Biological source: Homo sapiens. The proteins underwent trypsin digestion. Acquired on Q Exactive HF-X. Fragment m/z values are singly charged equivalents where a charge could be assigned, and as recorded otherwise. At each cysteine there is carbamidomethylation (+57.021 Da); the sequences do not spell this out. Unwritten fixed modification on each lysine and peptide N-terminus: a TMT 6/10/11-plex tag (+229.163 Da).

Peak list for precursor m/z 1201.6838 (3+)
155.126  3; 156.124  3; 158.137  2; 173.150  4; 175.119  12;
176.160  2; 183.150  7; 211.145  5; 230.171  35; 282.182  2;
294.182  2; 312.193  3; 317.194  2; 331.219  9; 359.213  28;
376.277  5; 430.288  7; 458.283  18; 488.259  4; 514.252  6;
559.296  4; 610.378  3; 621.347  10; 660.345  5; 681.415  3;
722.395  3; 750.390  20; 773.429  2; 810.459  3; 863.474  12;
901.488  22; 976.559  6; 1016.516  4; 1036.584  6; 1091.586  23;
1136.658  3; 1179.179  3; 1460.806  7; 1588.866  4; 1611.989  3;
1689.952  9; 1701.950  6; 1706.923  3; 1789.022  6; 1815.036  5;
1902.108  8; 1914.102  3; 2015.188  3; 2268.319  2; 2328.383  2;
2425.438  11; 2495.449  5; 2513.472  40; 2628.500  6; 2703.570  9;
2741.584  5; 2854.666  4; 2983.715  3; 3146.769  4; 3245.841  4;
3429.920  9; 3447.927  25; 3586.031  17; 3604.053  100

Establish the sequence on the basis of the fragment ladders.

Since the precursor at m/z 1201.6838 has charge 3+, its neutral mass is 3602.030 Da.

The y series goes from the C-terminus, and its starting value is water plus a proton (19.018):
y1 175.119: +156.101 = R
y3 317.194: +142.075 = tentatively A + A
y5 488.259: +171.065 = a gap (could be G + N, in either order)
y6 559.296: +71.037 = A
y7 660.345: +101.049 = T
y8 773.429: +113.084 = L/I
y9 901.488: +128.059 = Q
y10 1016.516: +115.028 = D
y12 1460.806: +444.290 = a gap (could be K(+229.16) + S, in either order)
y13 1588.866: +128.060 = Q
y14 1701.950: +113.084 = L/I
y15 1815.036: +113.086 = L/I
y16 1914.102: +99.066 = V
y18 2328.383: +414.281 = a gap (could be G + K(+229.16), in either order)
y19 2425.438: +97.055 = P
Gap between the last y ion and the whole peptide (MH+): 1177.60 = an unread stretch

b-ion series, N-terminus onward, starting at 1.007 (a proton):
b1 359.213: +358.206 = E with the terminal +229.16
b2 458.283: +99.070 = V
b3 621.347: +163.064 = Y
b4 750.390: +129.043 = E
b5 863.474: +113.084 = L/I
b6 976.559: +113.085 = L/I
b7 1091.586: +115.027 = D
b? 1689.952: +598.366 = an unread stretch
b? 1789.022: +99.070 = V
b? 1902.108: +113.086 = L/I
b? 2015.188: +113.080 = L/I

Joining the ladders at b 1091.586 and y 2425.438: 87.02 = S

So far the sequence reads EVYELLDSP[gap 414.281]VLLQ[gap 444.290]DQLTA[gap 171.065][gap 142.075]R, with masses in place of the unread parts. Mass does not tell L from I, so L stands for either.

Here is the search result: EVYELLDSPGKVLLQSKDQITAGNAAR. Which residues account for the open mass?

414.281 Da is GK[TMT6plex], whose residues add up to 414.279.
444.290 Da is SK[TMT6plex], whose residues add up to 444.290.
171.065 Da is GN, whose residues add up to 171.064.
142.075 Da is AA, whose residues add up to 142.074.
Whole peptide: calculated 3602.029 Da, measured 3602.030.

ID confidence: near certain
Ions assigned: {"175.119": "y1", "230.171": "tag ion", "317.194": "y3", "331.219": "a1", "359.213": "b1", "430.288": "a2", "458.283": "b2", "488.259": "y5", "559.296": "y6", "621.347": "b3", "660.345": "y7", "722.395": "y12-NH3++", "750.390": "b4", "773.429": "y8", "863.474": "b5", "901.488": "y9", "976.559": "b6", "1016.516": "y10", "1091.586": "b7", "1460.806": "y12", "1588.866": "y13", "1689.952": "b11", "1701.950": "y14", "1789.022": "b12", "1815.036": "y15", "1902.108": "b13", "1914.102": "y16", "2015.188": "b14", "2328.383": "y18", "2425.438": "y19", "2495.449": "y20-NH3"}